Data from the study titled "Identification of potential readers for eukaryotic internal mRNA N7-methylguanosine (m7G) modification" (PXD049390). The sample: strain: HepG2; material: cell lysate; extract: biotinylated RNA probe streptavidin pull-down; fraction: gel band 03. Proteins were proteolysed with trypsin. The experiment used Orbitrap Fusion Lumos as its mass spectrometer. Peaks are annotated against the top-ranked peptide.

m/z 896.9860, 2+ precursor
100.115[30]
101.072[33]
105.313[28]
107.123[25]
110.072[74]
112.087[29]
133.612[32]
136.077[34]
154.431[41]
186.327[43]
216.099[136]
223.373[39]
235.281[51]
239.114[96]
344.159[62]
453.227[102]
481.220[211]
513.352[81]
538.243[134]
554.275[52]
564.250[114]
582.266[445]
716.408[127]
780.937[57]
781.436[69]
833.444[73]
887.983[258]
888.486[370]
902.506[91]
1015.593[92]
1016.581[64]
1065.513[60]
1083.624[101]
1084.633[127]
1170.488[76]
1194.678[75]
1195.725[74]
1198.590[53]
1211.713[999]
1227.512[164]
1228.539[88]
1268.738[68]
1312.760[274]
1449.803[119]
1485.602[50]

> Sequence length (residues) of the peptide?
Residue count: 16.

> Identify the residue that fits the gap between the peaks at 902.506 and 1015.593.
That is a gap of 113.087, so it matches leucine or isoleucine (L/I) (residue mass 113.084).

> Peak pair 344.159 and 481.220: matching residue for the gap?
Difference 137.061, in line with histidine (H) (residue mass 137.059).

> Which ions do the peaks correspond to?
513.352 is y4 | 902.506 is y8 | 1015.593 is y9 +L | 1211.713 is y11 +PV | 1312.760 is y12 +T | 216.099 is b2 +SQ | 344.159 is b3 +Q | 481.220 is b4 +H | 582.266 is b5 +T | 1194.678 is y11-NH3 | 716.408 is y13-H2O 2+ | 780.937 is y14-NH3 2+ | 564.250 is b5-H2O | 887.983 is p-H2O 2+ | 888.486 is p-NH3 2+ | 239.114 is HT internal | 101.072 is immonium Q | 110.072 is immonium H | 112.087 is immonium R-NH3 | 781.436 is y14-NH3 2+ M+1

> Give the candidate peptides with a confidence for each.
SQQHTPVLSSSQPLRK, probability 0.99

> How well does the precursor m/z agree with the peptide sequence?
The m/z should be 896.9868 in theory, so the error is -0.9 ppm.

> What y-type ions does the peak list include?
y4, y8, y9, y11 and y12.

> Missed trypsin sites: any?
It contains 1, located after R15.

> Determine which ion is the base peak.
You are looking at y11 at m/z 1211.713, which corresponds to the last 11 residues (PVLSSSQPLRK), charge 1+.